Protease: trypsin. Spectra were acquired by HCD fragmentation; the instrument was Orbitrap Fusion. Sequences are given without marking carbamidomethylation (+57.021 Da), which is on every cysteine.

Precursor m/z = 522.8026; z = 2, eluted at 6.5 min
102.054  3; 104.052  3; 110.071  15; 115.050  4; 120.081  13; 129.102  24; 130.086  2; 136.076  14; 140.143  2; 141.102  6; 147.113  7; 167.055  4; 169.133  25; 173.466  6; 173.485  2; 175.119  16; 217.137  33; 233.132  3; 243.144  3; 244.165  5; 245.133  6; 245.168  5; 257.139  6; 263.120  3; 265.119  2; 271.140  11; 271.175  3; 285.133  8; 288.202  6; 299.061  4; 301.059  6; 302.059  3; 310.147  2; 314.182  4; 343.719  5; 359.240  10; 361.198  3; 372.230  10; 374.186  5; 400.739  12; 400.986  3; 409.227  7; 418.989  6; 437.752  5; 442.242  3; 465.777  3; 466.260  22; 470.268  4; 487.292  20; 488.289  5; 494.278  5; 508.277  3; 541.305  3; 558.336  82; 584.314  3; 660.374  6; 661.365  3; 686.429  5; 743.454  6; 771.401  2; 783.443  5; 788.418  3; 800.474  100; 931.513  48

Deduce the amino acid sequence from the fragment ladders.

From precursor m/z 522.8026 and charge 2+, the neutral mass comes to 1043.591 Da.

In the y series, reading runs from the C-terminus and begins at water plus a proton (19.018):
y1 175.119: +156.101 = R
y2 288.202: +113.083 = L/I
y3 359.240: +71.038 = A
y5 558.336: +199.096 = possibly A + Q
y ion 800.474: +242.138 = possibly E + L/I, or K + N
y ion 931.513: +131.039 = M
Last y -> MH+ (whole peptide): 113.08 = L/I

Together the steps give LM(242.138 Da)(199.096 Da)ALR, with each open stretch written as its mass. Leu and Ile weigh the same, so both are written L.

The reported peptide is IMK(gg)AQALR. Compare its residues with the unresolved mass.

K(gg) accounts for the 242.138 gap (calc. 242.138).
AQ accounts for the 199.096 gap (calc. 199.096).
Whole peptide: calculated 1043.591 Da, measured 1043.591.

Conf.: 0.99
Identified fragments: imm M = 104.05 | y1 = 175.12 | a2 = 217.14 | b2 = 245.13 | int. AQA = 271.14 | y2-NH3 = 271.18 | y2 = 288.20 | int. K(gg)A = 314.18 | y3 = 359.24 | int. MK(gg) = 374.19 | y6^2+ = 400.74 | int. K(gg)AQ = 442.24 | y7^2+ = 466.26 | y4-NH3 = 470.27 | y5-NH3 = 541.31 | y5 = 558.34 | y6-NH3 = 783.44 | y6 = 800.47 | y7 = 931.51